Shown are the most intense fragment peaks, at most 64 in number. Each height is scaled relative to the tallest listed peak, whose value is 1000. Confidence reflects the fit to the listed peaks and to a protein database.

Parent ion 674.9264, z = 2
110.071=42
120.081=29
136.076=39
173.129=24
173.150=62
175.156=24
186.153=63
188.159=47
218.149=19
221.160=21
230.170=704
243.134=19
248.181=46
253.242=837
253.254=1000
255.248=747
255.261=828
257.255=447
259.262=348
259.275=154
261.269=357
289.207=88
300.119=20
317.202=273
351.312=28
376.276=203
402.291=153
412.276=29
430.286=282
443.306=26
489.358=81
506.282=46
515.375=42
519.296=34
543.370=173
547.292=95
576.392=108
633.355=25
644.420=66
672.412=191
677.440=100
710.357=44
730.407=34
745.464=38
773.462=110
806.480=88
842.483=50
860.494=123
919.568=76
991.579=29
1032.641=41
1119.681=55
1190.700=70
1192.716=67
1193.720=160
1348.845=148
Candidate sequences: {"(tmt)-SLLETSLK(tmt)": "99%"}
Modifications: a TMT 6/10/11-plex tag on the N-terminus and a TMT 6/10/11-plex tag on K8
Molecular formula: C55[13C]8H111N11[15N]2O18
Intensity explained: 35%
Bond coverage: 7 of 7
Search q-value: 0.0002
Protein match: Ribosome-binding protein 1 (MGAL_10B058790, A0A8B6CZE9)
Position in protein: 228-235
Neutral mass: 1347.838 Da
Fragment assignments:
* 376.28 = y_1
* 489.36 = y_2
* 576.39 = y_3
* 677.44 = y_4
* 806.48 = y_5
* 919.57 = y_6
* 317.20 = b_1
* 430.29 = b_2
* 543.37 = b_3
* 672.41 = b_4
* 773.46 = b_5
* 860.49 = b_6
* 412.28 = b_2-H2O
* 842.48 = b_6-H2O
* 289.21 = a_1
* 402.29 = a_2
* 515.38 = a_3
* 644.42 = a_4
* 745.46 = a_5
* 1348.85 = precursor
* 230.17 = whole tag

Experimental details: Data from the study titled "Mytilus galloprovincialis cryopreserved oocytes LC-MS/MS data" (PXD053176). The specimen is from Mytilus galloprovincialis. Cleavage enzyme: trypsin. Measured on LTQ Orbitrap Elite.